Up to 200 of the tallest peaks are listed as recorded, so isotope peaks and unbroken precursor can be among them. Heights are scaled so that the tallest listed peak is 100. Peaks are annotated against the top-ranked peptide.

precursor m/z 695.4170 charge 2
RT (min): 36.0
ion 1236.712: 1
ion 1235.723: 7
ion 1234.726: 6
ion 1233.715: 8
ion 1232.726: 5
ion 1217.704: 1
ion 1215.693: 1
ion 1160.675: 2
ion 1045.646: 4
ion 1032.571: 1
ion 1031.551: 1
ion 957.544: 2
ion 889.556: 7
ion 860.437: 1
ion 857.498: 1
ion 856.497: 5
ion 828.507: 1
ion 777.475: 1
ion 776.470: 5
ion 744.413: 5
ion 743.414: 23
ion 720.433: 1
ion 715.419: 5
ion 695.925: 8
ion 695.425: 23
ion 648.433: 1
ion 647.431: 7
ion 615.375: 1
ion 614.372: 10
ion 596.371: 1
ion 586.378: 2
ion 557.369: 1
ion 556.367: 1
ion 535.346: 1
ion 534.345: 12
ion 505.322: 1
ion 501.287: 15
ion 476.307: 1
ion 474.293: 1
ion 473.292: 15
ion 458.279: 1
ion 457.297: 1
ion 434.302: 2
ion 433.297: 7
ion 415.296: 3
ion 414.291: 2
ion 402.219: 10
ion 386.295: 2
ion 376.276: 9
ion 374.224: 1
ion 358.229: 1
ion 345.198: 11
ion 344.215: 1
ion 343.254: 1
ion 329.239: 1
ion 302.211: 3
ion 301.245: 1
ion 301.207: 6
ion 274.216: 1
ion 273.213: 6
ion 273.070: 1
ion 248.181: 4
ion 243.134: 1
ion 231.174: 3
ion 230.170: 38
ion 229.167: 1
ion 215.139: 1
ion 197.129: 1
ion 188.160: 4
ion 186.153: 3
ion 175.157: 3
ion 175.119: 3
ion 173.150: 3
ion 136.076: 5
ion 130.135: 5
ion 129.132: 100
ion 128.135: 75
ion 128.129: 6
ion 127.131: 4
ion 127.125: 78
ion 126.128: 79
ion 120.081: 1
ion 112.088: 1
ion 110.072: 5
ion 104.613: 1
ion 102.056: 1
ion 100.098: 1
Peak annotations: 102.056 imm. E; 126.128 reporter; 127.125 reporter; 127.131 reporter; 128.129 reporter; 128.135 reporter; 129.132 reporter; 130.135 reporter; 197.129 int IT-H2O; 215.139 int IT; 230.170 tag ion; 231.174 tag ion M+1; 243.134 int LE; 345.198 b1; 374.224 a2; 376.276 y1; 402.219 b2; 433.297 y2; 434.302 y2 M+1; 473.292 a3; 474.293 a3 M+1; 501.287 b3; 534.345 y3; 535.346 y3 M+1; 586.378 a4; 614.372 b4; 615.375 b4 M+1; 647.431 y4; 648.433 y4 M+1; 695.425 parent²⁺; 695.925 parent²⁺ M+1; 715.419 a5; 743.414 b5; 744.413 b5 M+1; 776.470 y5; 777.475 y5 M+1; 828.507 a6; 856.497 b6; 857.498 b6 M+1; 889.556 y6; 957.544 b7; 1045.646 y8
Likeliest peptide: [+229.1629]-DGVLEITGK[+229.1629] (firm)
PTMs: a TMT 6/10/11-plex tag on the N-terminus and a TMT 6/10/11-plex tag on K9
Theoretical neutral mass: 1388.8281 Da
Precursor error: -6.2 ppm
Explained intensity: 85%
Source protein: Heat shock protein beta-1 (hspb1, A4VAK4)
Order taken from the database: none

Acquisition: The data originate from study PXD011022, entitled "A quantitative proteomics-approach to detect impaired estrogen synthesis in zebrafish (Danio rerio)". The sample was prepared from Danio rerio. Recorded for this sample: material: testis; time: 21 days exposure. The protease used was trypsin. These spectra were measured on Q Exactive.